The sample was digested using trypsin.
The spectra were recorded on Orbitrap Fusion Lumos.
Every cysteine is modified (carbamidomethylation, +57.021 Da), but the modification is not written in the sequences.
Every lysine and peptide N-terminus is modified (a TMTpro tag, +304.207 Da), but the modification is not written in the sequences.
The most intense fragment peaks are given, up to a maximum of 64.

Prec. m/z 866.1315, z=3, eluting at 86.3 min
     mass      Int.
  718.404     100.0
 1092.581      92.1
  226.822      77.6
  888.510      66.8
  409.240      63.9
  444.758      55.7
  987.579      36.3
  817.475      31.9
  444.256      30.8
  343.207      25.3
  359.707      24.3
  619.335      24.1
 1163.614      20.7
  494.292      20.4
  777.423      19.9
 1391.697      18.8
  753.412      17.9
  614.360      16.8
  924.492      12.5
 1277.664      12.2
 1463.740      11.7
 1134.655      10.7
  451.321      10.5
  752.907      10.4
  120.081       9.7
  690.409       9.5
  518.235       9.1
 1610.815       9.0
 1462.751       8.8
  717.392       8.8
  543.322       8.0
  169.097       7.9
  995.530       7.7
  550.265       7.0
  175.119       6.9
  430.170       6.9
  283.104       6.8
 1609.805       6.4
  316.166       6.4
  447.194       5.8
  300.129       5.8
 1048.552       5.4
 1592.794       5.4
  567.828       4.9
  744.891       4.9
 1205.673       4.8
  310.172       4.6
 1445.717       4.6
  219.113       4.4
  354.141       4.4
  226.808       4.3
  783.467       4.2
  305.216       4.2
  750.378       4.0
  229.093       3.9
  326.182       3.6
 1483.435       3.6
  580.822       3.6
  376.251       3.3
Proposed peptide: AEGGVVAVFANNAPAFYAVTPAR
Conf.: very strong, 99%
Formula: C113[13C]7H183N29[15N]2O33; Calculated monoisotopic mass: 2595.3770 Da; Precursor mass error: -1.7 ppm; Bond coverage: 19 of 22; Observed mass: 2595.373 Da; Order not shown by the fragments: E2-G4, P21-A22
Assignments:
b5	718.40
y10	1092.58
b7	888.51
b8	987.58
b6	817.48
y4	444.26
y3	343.21
b4	619.34
y11	1163.61
y7	777.42
y13	1391.70
y6	614.36
y8	924.49
y12	1277.66
b9	1134.66
F immonium	120.08
a5	690.41
y15 iso1	1610.82
y14	1462.75
y5	543.32
int. AP	169.10
y9	995.53
int. PAFYA	550.27
y1	175.12
y15	1609.81
int. PAF	316.17
int. FANN	447.19
int. ANN	300.13
y15-NH3	1592.79
b10	1205.67
y14-NH3	1445.72
int. FA	219.11
intact tag	305.22
int. NN	229.09
y3-NH3	326.18
b1	376.25